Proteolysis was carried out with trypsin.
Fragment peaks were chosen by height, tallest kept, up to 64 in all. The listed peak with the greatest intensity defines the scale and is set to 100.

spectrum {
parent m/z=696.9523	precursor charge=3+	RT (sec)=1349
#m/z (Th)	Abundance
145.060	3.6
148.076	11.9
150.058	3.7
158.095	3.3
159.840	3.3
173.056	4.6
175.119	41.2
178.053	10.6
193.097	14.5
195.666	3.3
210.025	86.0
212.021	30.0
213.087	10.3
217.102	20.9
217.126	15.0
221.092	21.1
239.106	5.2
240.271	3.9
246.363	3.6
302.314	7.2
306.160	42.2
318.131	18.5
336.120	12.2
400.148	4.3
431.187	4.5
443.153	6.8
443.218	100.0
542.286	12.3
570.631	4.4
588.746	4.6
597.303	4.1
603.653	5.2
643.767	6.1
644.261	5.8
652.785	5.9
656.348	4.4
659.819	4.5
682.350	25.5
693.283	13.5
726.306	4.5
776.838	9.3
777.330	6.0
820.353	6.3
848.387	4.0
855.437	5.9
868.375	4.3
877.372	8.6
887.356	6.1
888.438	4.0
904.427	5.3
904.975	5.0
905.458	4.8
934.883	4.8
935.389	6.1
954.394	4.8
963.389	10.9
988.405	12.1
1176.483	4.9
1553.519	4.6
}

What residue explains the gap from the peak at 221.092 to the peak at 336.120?
The difference is 115.028, which corresponds to aspartate (D), residue mass 115.027.

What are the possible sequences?
1) YGDGGSTFQSTTGHC[+47.9847]VHMR (high, 90%)

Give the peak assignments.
{"175.12": "y1", "306.16": "y2", "443.22": "y3", "542.29": "y4", "693.28": "y5", "887.36": "y7", "988.41": "y8", "1176.48": "y10", "588.75": "y10²⁺", "652.79": "y11²⁺", "726.31": "y12²⁺", "776.84": "y13²⁺", "820.35": "y14²⁺", "877.37": "y16²⁺", "934.88": "y17²⁺", "963.39": "y18²⁺", "221.09": "b2", "336.12": "b3", "158.10": "y1-NH3", "643.77": "y11-H2O²⁺", "644.26": "y11-NH3²⁺", "868.38": "y16-H2O²⁺", "954.39": "y18-H2O²⁺", "193.10": "a2", "145.06": "internal-GS", "173.06": "internal-GD", "935.39": "y17²⁺ isotope"}

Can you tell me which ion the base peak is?
Ion y3 is the peak at m/z 443.218: the last 3 residues (HMR), charge 1+.

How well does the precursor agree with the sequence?
The expected m/z is 696.9548, making the error -3.6 ppm.

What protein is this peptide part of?
Heterogeneous nuclear ribonucleoprotein H (HNRNPH1, P31943), residues 276 to 294.